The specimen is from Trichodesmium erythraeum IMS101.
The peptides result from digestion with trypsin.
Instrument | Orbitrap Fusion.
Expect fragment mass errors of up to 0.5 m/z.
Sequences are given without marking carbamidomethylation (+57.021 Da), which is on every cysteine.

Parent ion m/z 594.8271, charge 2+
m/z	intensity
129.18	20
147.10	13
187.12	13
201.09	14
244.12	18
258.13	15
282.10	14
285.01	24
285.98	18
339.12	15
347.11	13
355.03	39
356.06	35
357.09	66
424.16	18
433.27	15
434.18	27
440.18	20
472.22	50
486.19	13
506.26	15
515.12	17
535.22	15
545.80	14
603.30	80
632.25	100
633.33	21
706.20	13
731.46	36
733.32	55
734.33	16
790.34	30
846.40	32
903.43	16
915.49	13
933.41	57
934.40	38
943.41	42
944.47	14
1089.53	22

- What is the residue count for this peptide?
  A total of 12 residues.

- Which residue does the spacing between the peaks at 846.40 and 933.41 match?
  Difference 87.01, in line with serine (S) (residue mass 87.03).

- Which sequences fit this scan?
  #1 VGVSLTPTSAEK (prob. 99%)

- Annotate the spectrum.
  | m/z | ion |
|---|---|
| 129.18 | a2 or y1-H2O |
| 147.10 | y1 |
| 258.13 | y2-H2O |
| 347.11 | y3 |
| 424.16 | y8(2+) |
| 434.18 | y4 |
| 535.22 | y5 |
| 632.25 | y6 |
| 633.33 | y6 isotope |
| 733.32 | y7 |
| 734.33 | y7 isotope |
| 846.40 | y8 |
| 915.49 | y9-H2O |
| 933.41 | y9 |
| 934.40 | y9 isotope |
| 1089.53 | y11 |

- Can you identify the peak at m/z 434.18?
  m/z 434.18 is identified as y4, representing the last 4 residues (SAEK), charge 1+.

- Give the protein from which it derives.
  CopG-like DNA-binding (Tery_4108, Q10XA8), residues 18 to 29.

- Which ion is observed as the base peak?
  The identity of the m/z 632.25 peak is y6: the last 6 residues (PTSAEK), charge 1+.